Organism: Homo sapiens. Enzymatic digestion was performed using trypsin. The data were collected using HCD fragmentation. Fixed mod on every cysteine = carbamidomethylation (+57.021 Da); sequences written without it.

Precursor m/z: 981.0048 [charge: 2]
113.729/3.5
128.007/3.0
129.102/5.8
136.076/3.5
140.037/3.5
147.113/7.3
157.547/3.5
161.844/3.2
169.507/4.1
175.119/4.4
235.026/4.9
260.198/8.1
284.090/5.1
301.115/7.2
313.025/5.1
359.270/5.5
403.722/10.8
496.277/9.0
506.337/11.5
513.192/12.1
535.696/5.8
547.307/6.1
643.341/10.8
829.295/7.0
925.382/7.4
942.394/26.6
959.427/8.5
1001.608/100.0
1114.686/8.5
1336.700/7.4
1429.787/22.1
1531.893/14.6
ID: EGDQTSNNIPADIVFVLK isolated at M+1 - good, 90%
Modifications: none
Elemental formula: C86H138N22O30
Monoisotopic mass: 1958.9949 Da
Backbone bonds with an ion: 7 of 17
From protein: DnaJ homolog subfamily B member 1 (DNAJB1, P25685)
Position in protein: 223-240
Protein's organism: Homo sapiens
Order taken from the database: E1-T5, S6-N8, P10-V14
Annotated peaks:
| m/z | ion |
|---|---|
| 1001.608 | y9 |
| 942.394 | b9-NH3 |
| 1429.787 | y13 |
| 513.192 | b5-H2O |
| 506.337 | y4 |
| 496.277 | int. PADIV |
| 1114.686 | y10 |
| 260.198 | y2 |
| 147.113 | y1 |
| 301.115 | int. GDQ |
| 829.295 | b8-NH3 |
| 129.102 | y1-H2O |
| 359.270 | y3 |
| 284.090 | b3-H2O |